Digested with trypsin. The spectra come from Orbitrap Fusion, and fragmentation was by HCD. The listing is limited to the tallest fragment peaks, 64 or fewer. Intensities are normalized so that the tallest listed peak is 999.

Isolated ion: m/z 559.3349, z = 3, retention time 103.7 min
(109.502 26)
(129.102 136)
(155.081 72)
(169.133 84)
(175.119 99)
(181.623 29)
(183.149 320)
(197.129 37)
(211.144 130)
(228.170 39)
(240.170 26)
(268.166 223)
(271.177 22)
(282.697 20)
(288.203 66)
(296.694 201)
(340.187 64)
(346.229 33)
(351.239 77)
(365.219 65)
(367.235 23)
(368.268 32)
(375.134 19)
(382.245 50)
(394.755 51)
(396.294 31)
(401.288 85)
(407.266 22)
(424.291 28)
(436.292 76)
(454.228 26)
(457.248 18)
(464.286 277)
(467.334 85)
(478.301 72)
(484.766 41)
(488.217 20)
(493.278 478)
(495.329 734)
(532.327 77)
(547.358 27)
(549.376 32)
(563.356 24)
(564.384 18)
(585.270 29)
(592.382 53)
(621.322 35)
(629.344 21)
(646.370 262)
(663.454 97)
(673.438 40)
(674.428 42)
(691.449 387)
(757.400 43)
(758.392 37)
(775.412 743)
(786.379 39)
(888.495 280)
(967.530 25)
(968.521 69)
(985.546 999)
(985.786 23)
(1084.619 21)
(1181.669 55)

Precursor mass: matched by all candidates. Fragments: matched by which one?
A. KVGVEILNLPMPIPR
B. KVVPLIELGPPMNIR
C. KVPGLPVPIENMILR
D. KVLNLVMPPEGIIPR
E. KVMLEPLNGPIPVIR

C, namely KVPGLPVPIENMILR.

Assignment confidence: 99%
Peak annotations:
y1 +R: 175.119
y2 +L: 288.203
y3 +I: 401.288
y4 +M: 532.327
y5 +N: 646.370
y6 +E: 775.412
y7 +I: 888.495
y8 +P: 985.546
y8++: 493.278
y9 +V: 1084.619
y10 +P: 1181.669
b2 +KV: 228.170
b4 +PG: 382.245
b5 +L: 495.329
b6 +P: 592.382
b6++: 296.694
b7 +V: 691.449
b7++: 346.229
b8++ +P: 394.755
y2-NH3: 271.177
y5-NH3: 629.344
y6-H2O: 757.400
y6-NH3: 758.392
y8-H2O: 967.530
y8-NH3: 968.521
y8-NH3++: 484.766
b2-NH3: 211.144
b4-NH3: 365.219
b5-NH3: 478.301
b7-H2O: 673.438
b7-NH3: 674.428
a5: 467.334
a6: 564.384
a7: 663.454
int PG: 155.081
int VP-CO: 169.133
int VP: 197.129
int PGL: 268.166
int PIE: 340.187
int VPGL: 367.235
int ENM: 375.134
int LPVP: 407.266
int PIEN: 454.228
int PGLPV: 464.286
int IENM: 488.217
int PIENM: 585.270